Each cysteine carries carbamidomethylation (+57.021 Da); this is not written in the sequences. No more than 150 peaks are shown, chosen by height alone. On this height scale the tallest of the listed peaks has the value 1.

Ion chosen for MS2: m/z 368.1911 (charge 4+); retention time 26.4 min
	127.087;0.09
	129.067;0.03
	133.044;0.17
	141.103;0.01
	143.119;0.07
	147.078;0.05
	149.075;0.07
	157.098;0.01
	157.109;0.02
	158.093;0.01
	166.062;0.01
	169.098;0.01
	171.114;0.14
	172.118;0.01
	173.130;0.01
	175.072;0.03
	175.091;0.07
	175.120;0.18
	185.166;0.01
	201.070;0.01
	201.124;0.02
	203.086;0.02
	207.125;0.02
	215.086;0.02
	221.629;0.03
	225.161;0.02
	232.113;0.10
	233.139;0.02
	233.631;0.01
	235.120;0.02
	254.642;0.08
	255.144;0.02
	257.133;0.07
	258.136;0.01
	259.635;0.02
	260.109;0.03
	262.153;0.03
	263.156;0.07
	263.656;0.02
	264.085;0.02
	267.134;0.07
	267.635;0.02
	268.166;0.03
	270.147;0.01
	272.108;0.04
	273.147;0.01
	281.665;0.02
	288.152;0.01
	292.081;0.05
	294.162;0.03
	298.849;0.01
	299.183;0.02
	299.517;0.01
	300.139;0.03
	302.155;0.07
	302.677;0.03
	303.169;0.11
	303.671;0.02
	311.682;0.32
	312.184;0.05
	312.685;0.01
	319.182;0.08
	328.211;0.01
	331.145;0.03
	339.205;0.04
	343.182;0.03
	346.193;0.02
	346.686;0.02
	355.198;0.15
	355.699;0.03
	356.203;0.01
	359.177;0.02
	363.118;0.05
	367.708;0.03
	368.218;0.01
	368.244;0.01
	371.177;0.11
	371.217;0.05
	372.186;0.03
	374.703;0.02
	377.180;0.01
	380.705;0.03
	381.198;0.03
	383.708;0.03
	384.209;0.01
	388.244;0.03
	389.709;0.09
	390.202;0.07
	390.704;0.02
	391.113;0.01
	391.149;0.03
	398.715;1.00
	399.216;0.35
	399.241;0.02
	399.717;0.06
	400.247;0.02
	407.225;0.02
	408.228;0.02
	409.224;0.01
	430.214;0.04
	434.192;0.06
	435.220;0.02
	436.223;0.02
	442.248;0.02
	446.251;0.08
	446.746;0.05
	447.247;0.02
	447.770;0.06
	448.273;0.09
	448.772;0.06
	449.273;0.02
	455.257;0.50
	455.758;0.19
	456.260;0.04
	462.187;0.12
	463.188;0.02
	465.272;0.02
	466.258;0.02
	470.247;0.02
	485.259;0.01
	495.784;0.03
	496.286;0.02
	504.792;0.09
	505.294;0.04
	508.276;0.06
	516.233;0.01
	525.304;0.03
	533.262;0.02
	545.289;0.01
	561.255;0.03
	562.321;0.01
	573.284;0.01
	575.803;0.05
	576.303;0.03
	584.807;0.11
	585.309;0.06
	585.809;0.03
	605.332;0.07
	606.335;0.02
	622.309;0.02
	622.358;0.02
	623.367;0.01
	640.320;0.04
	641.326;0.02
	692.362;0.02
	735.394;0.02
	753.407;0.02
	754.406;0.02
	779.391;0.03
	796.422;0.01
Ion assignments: 175.12 is y1 +R, 388.24 is y3 +GR, 525.30 is y4 +H, 263.16 is y4(2+), 622.36 is y5 +P, 311.68 is y5(2+), 355.20 is y6(2+) +S, 796.42 is y7 +S, 398.72 is y7(2+), 455.26 is y8(2+) +L, 504.79 is y9(2+) +V, 584.81 is y10(2+) +C, 171.11 is b2 +VA, 302.16 is b3 +M, 462.19 is b4 +C, 561.26 is b5 +V, 157.11 is y1-H2O, 158.09 is y1-NH3, 371.22 is y3-NH3, 508.28 is y4-NH3, 254.64 is y4-NH3(2+), 605.33 is y5-NH3, 303.17 is y5-NH3(2+), 692.36 is y6-NH3, 346.19 is y6-H2O(2+), 346.69 is y6-NH3(2+), 779.39 is y7-NH3, 389.71 is y7-H2O(2+), 446.25 is y8-H2O(2+), 446.75 is y8-NH3(2+), 495.78 is y9-H2O(2+), 575.80 is y10-H2O(2+), 143.12 is a2, 434.19 is a4, 533.26 is a5, 147.08 is SS-CO internal, 173.13 is LS-CO internal, 175.07 is SS internal, 175.09 is AM-CO internal, 201.12 is LS internal, 203.09 is AM internal, 207.13 is PH-CO internal, 232.11 is CV-CO internal, 235.12 is PH internal, 260.11 is CV internal, 264.09 is MC-CO internal, 292.08 is MC internal, 363.12 is AMC internal, 391.15 is MCV internal, 133.04 is imm C(cam), 172.12 is b2 M+1, 255.14 is y4-NH3(2+) M+1, 263.66 is y4(2+) M+1, 303.67 is y5-NH3(2+) M+1, 312.18 is y5(2+) M+1, 312.69 is y5(2+) M+2, 355.70 is y6(2+) M+1, 356.20 is y6(2+) M+2, 399.22 is y7(2+) M+1, 399.72 is y7(2+) M+2, 447.25 is y8-NH3(2+) M+1, 455.76 is y8(2+) M+1, 456.26 is y8(2+) M+2, 463.19 is b4 M+1, 496.29 is y9-H2O(2+) M+1, 505.29 is y9(2+) M+1, 576.30 is y10-H2O(2+) M+1, 585.31 is y10(2+) M+1, 585.81 is y10(2+) M+2, 606.34 is y5-NH3 M+1, 623.37 is y5 M+1
Candidate: VAMCVLSSPHGRR
Posterior probability: 99%
Modifications: only the fixed ones; Elemental formula: C60H104N22O17S2; Calculated mass: 1468.7391 Da; Precursor error: -2.6 ppm; Intensity explained: 72%; Bonds covered: 10 of 12

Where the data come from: The enzyme used for digestion was trypsin. Spectra were acquired by HCD fragmentation; the instrument was Orbitrap Exploris 480.